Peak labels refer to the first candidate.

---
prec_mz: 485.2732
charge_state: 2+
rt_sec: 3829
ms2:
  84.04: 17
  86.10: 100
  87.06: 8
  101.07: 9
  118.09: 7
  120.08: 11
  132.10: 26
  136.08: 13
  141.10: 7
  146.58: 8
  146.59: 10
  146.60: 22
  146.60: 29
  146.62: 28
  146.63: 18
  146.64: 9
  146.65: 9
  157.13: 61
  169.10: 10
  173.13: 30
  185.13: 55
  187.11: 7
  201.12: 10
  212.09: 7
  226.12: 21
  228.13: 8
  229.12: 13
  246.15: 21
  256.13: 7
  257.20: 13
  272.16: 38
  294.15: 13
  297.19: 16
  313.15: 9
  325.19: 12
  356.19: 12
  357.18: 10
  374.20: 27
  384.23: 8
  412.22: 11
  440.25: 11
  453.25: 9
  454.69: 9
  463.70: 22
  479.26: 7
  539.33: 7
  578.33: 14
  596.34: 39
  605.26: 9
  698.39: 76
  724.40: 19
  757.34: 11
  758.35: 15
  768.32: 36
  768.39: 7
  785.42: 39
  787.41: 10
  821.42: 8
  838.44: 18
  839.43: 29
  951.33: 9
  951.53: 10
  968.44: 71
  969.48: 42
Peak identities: 86.10 = imm(L/I); 698.39 = y7; 157.13 = a2; 185.13 = b2; 596.34 = b7; 785.42 = y8; 272.16 = b3; 173.13 = int. LS-CO; 374.20 = y3; 132.10 = y1; 246.15 = y2; 226.12 = int. PAG; 724.40 = b8; 838.44 = b9; 84.04 = imm(Q-NH3); 578.33 = b7-H2O; 229.12 = y2-NH3; 325.19 = int. PAGV; 356.19 = y3-H2O; 440.25 = b5; 169.10 = int. PA; 201.12 = int. LS; 357.18 = y3-NH3; 453.25 = int. PAGVQ; 101.07 = imm(Q); 313.15 = int. SPAG; 821.42 = b9-NH3; 228.13 = y2-H2O; 87.06 = imm(N); 256.13 = int. SPA; 768.39 = y8-NH3; 479.26 = b6-H2O; 141.10 = int. PA-CO
Candidate sequences:
  ALSPAGVQNL: very high
Mods: none; Calculated monoisotopic mass: 968.5291 Da; Error: +2.8 ppm; Source protein: NAD(P) transhydrogenase, mitochondrial (NNT, Q13423); Protein positions: 73-82; Taxon: Homo sapiens; Order taken from the database: A1-L2, P4-A5, G6-V7

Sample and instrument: Species sampled: Homo sapiens. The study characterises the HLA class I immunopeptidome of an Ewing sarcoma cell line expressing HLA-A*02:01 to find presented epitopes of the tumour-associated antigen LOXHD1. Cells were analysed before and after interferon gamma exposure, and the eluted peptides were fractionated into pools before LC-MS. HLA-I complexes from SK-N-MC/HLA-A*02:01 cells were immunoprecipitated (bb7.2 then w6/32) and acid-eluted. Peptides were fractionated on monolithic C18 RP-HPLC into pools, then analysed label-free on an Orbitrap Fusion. The sample: run type: fraction series; strain: SK-N-MC expressing HLA-A*02:01; material: cells; health: Ewing sarcoma; treatment: untreated; extract: HLA class I peptides (bb7.2 immunoprecipitation); fraction: 7. The peptides were analyzed without enzymatic digestion. Data acquired on Orbitrap Fusion.